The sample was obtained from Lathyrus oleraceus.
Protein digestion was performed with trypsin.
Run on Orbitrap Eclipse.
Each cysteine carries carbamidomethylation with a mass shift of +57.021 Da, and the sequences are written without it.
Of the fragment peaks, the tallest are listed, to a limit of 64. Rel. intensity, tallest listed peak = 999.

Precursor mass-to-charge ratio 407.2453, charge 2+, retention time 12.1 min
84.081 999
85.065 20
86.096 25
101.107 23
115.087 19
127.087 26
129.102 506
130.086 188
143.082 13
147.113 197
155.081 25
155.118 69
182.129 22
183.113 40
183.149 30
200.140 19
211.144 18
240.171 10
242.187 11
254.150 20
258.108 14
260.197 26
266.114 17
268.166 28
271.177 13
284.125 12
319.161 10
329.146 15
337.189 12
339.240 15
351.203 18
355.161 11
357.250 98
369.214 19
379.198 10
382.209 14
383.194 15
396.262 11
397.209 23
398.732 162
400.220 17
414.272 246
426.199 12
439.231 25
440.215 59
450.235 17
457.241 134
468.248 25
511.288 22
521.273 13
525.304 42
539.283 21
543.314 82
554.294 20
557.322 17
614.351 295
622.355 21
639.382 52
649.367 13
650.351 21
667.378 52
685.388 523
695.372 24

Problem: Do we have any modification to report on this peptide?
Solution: No, nothing to report.

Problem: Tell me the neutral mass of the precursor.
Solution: 812.476 Da = 2 × (m/z − 1.00728).

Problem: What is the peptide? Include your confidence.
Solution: KAAEGPLK (firm, 99%)

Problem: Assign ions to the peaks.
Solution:
ion	m/z
y1	147.113
y2	260.197
y3	357.250
y4	414.272
y5	543.314
y6	614.351
y7	685.388
b2	200.140
b3	271.177
b4	400.220
b5	457.241
b6	554.294
b7	667.378
y1-H2O	129.102
y1-NH3	130.086
y2-H2O	242.187
y3-H2O	339.240
y4-H2O	396.262
y5-H2O	525.304
b2-H2O	182.129
b2-NH3	183.113
b3-NH3	254.150
b4-H2O	382.209
b4-NH3	383.194
b5-H2O	439.231
b5-NH3	440.215
b7-H2O	649.367
b7-NH3	650.351
a1	101.107
a7	639.382
parent-NH3(2+)	398.732
int AA-CO	115.087
int GP-CO	127.087
int AA	143.082
int GP	155.081
int PL-CO	183.149
int PL	211.144
int AEG	258.108
int EGP-H2O	266.114
int GPL	268.166
int EGP	284.125
int AAEG	329.146
int AEGP	355.161
int EGPL	397.209
Imm-K-NH3	84.081
Imm-L/I	86.096

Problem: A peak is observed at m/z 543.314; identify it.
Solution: m/z 543.314 represents y5, namely the last 5 residues (EGPLK), charge 1+.

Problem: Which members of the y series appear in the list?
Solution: y1, y2, y3, y4, y5, y6 and y7.

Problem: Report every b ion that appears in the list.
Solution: b2, b3, b4, b5, b6 and b7.

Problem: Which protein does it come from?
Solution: Glyceraldehyde-3-phosphate dehydrogenase B, chloroplastic (GAPB, P12859, Pisum sativum), residues 351 to 358 (shared; other genes: 1).